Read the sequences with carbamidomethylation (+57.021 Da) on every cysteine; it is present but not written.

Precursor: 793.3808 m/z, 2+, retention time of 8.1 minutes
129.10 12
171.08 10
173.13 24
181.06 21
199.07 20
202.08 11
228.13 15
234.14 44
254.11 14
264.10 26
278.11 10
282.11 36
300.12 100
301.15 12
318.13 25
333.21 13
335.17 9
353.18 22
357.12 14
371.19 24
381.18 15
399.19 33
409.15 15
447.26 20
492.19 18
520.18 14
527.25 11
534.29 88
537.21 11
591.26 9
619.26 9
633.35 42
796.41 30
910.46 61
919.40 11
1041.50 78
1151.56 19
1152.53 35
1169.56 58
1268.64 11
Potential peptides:
#1 ESTVQMNYVSNVSK, probability 99%
Precursor error: +1.1 ppm; Matched intensity: 74%; Backbone bonds with an ion: 10 of 13
Fragment annotation: 129.10 is y(1)-H2O | 199.07 is b(2)-H2O | 202.08 is internal SN | 228.13 is internal VQ | 234.14 is y(2) | 278.11 is internal NY | 300.12 is b(3)-H2O | 301.15 is internal VSN | 318.13 is b(3) | 333.21 is y(3) | 399.19 is b(4)-H2O | 409.15 is internal MNY | 447.26 is y(4) | 527.25 is b(5)-H2O | 534.29 is y(5) | 537.21 is internal QMNY | 633.35 is y(6) | 796.41 is y(7) | 910.46 is y(8) | 1041.50 is y(9) | 1151.56 is y(10)-H2O | 1152.53 is y(10)-NH3 | 1169.56 is y(10) | 1268.64 is y(11)

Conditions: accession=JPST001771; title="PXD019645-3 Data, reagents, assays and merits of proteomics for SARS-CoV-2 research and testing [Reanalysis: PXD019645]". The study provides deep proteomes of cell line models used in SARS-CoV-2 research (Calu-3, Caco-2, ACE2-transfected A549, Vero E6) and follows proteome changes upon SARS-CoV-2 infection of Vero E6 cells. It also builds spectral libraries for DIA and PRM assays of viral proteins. Recorded for this sample: material: cells. Protease for the digest: trypsin. Run on Orbitrap Fusion Lumos.